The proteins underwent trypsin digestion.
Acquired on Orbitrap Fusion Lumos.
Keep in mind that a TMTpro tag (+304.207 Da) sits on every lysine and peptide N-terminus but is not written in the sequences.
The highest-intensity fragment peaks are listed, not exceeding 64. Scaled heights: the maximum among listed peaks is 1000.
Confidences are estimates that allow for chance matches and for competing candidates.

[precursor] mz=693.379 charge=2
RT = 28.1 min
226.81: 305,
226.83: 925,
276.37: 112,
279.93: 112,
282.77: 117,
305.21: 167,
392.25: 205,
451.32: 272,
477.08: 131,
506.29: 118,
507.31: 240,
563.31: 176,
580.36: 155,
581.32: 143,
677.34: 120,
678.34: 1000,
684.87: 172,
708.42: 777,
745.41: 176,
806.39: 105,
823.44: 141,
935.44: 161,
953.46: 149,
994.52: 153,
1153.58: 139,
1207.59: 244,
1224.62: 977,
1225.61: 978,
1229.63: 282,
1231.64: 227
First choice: SNGN(deam)QEK
Probability: 99%
Runners-up: none
Elemental formula: C45[13C]14H98N12[15N]4O21
Calculated mass: 1384.7444 Da
Intensity explained: 40%
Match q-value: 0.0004
Fragment assignments:
305.21: cleaved tag
392.25: b1
451.32: y1
506.29: b2
563.31: b3
580.36: y2
678.34: b4
684.87: parent-NH3^2
708.42: y3
806.39: b5
823.44: y4
935.44: b6
994.52: y6